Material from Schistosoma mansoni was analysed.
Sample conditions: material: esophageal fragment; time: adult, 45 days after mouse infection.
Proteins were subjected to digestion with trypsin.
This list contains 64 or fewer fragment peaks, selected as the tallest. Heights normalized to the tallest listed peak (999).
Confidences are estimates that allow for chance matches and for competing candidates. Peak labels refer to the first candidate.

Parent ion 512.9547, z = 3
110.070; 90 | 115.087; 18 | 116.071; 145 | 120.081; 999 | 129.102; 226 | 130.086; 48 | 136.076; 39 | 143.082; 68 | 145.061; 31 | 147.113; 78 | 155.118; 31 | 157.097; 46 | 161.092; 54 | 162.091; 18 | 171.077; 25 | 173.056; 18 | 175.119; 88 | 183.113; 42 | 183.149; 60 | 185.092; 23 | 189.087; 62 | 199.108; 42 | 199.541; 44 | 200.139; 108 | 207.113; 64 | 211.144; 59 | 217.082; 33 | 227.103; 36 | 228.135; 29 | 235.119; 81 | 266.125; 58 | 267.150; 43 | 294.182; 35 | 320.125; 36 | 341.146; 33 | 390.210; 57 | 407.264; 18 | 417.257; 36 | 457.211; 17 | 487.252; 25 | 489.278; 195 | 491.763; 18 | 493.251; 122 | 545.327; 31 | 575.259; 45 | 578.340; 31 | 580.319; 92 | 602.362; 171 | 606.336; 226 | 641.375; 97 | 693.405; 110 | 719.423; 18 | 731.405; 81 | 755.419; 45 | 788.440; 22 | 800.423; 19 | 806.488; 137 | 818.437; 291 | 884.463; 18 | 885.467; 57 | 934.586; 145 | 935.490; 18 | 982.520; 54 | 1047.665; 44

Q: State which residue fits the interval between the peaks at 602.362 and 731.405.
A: Observed 129.043, residue mass 129.043, matched to glutamate (E).

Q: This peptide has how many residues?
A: Length: 13 residues.

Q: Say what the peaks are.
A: 175.119 y1 +R | 390.210 y3 +QS | 489.278 y4 +V | 602.362 y5 +I | 731.405 y6 +E | 818.437 y7 +S | 266.125 b2 +HQ | 493.251 b4 +IN | 606.336 b5 +L | 719.423 b6 +L | 935.490 b8 +SE | 800.423 y7-18 | 788.440 b7-18 | 578.340 a5 | 110.070 H immonium

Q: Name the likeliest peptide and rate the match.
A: HQINLLSEIVQSR
Reliability: 99%

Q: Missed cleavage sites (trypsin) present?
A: No.